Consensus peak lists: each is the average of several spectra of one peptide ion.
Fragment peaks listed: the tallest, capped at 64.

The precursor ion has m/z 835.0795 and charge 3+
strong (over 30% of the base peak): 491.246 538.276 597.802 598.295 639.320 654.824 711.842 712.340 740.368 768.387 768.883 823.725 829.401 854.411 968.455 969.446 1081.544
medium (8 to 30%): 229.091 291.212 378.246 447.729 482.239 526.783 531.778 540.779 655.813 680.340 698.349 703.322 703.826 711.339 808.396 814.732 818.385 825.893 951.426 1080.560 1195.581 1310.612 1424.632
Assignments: 291.212 (y1 +K[+144.1021]) | 378.246 (y2 +S) | 538.276 (y3 +C[+57.0215]) | 639.320 (y4 +T) | 740.368 (y5 +T) | 854.411 (y6 +N) | 968.455 (y7 +N) | 1081.544 (y8 +I) | 1195.581 (y9 +N) | 598.295 (y9^2) | 712.340 (y11^2 +NN) | 447.729 (b5^2) | 491.246 (b6^2 +S) | 1080.560 (b7 +V) | 540.779 (b7^2) | 597.802 (b8^2 +N) | 654.824 (b9^2 +N) | 711.842 (b10^2 +N) | 768.387 (b11^2 +I) | 951.426 (y7-NH3) | 703.826 (y11-NH3^2) | 482.239 (b6-H2O^2) | 531.778 (b7-H2O^2) | 703.322 (b10-NH3^2) | 829.401 (parent-NH3^3) | 229.091 (internal-NN) | 768.883 (b11^2 isotope) | 969.446 (y7 isotope)
Proposed peptide: [+144.1021]-K[+144.1021]SNM[+15.9949]ESVNNNINNTTC[+57.0215]SK[+144.1021]
Est. probability: 99%
Formula: C91[13C]9H171N30[15N]3O37S2
Theoretical neutral mass: 2502.2168 Da
Backbone bonds with an ion: 13 of 17
Order not shown by the fragments: K1-E5

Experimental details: This one is from Plasmodium falciparum. The fragmentation method was HCD.